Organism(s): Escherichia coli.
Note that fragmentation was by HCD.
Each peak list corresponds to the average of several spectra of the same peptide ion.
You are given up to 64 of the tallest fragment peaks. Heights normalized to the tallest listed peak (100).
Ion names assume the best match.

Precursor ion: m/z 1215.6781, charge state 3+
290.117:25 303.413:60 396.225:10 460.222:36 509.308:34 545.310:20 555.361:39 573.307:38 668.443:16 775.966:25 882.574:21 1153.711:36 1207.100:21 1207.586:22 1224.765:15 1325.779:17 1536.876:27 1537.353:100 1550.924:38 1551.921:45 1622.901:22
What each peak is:
- 555.361: y5+
- 668.443: y6+ +L
- 882.574: y8+ +TL
- 1224.765: y12+
- 1550.924: y15+ +PQT
- 775.966: y15++
- 1536.876: y29++
- 290.117: b3+ +AAM[+15.9949]
- 460.222: b5+ +LG
- 573.307: b6+ +L
- 396.225: b5-CH4SO+
- 509.308: b6-CH4SO+
- 545.310: a6+
- 1551.921: y15+ M+1
Best candidate: AAM[+15.9949]LGLPLTLRPYSPNSPAQPQTAGTLTLLPVALR
Reliability: very likely
Matched intensity: 58%
Protein match: 4-hydroxythreonine-4-phosphate dehydrogenase (pdxA, P19624)
Taxon: Escherichia coli
Order taken from the database: A1-M3, L4-G5, P7-Q20, P21-T23, A24-L27, T28-L29, P31-R35